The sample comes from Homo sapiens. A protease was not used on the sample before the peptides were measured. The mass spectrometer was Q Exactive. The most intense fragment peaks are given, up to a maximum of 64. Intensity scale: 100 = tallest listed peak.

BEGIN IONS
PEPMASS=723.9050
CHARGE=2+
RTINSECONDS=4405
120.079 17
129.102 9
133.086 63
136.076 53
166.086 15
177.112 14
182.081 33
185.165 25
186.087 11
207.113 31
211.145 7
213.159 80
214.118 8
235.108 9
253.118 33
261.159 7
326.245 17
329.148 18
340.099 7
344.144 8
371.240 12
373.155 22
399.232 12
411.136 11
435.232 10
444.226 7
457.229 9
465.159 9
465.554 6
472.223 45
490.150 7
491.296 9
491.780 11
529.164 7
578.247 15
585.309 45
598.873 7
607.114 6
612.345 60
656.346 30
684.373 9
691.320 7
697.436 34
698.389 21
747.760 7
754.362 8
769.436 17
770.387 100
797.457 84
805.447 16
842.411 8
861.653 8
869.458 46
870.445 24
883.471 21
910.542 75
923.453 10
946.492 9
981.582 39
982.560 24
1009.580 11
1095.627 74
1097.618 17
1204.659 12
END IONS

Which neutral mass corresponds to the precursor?
1445.795 Da, i.e. (m/z − 1.00728) × 2.

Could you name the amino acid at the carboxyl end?
Tyrosine [Y].

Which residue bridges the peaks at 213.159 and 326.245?
Observed 113.086, residue mass 113.084, matched to leucine or isoleucine (L/I).

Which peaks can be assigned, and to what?
Imm-Y	136.076
y_1	182.081
a_2	185.165
b_2	213.159
y_2-18	235.108
y_2	253.118
b_3	326.245
PM(+15.99)Q internal	373.155
PM(+15.99)QV internal	472.223
PM(+15.99)QVL internal	585.309
PM(+15.99)QVLA internal	656.346
b_6	698.389
b_7	797.457
b_8	910.542
b_9	981.582
b_10	1095.627

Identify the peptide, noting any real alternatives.
IVIPM(+15.99)QVLANVAY
Certainty: 0.99

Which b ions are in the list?
b2, b3, b6, b7, b8, b9 and b10.

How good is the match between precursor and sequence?
From the calculated m/z, 723.9049, an error of +0.2 ppm follows.